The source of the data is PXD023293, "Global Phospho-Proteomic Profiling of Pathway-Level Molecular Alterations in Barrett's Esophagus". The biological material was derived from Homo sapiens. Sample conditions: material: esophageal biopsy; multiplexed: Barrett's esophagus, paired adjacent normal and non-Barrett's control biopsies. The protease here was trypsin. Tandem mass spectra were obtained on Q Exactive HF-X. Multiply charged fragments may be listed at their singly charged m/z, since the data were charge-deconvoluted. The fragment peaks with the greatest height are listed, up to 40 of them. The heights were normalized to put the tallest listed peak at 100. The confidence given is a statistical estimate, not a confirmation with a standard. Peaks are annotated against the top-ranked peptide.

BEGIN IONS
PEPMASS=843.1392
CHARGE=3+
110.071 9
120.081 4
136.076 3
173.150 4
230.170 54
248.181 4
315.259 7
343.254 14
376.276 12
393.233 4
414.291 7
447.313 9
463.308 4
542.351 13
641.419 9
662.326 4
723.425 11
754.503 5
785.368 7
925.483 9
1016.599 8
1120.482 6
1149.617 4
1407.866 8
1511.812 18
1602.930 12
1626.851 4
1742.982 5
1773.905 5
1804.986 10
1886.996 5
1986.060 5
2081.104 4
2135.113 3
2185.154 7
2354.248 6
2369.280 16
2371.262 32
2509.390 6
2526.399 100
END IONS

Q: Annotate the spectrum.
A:
376.28: y1
447.31: y2
723.43: y4
925.48: y6
1511.81: y9
1626.85: y10
1773.91: y11
1887.00: y12
1986.06: y13
2185.15: y15
343.25: b1
414.29: b2
542.35: b3
641.42: b4
754.50: b5
1016.60: b7
1602.93: b10
1804.99: b12
2081.10: b14
2135.11: b15-NH3
315.26: a1
120.08: Imm-F
230.17: tag ion

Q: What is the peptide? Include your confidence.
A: [TMT6plex]-LAQVIFDK[TMT6plex]NDSDFEAK[TMT6plex]
P(correct): 0.99

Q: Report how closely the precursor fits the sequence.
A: The calculated value is m/z 843.1386, and the resulting error is +0.8 ppm.

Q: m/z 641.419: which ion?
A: That peak, m/z 641.419, is b4: the first 4 residues (LAQV), charge 1+.

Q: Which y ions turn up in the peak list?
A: y1, y2, y4, y6, y9, y10, y11, y12, y13 and y15.

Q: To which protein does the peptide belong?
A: Ubiquitin-associated protein 2 (UBAP2, Q5T6F2), residues 41 to 56.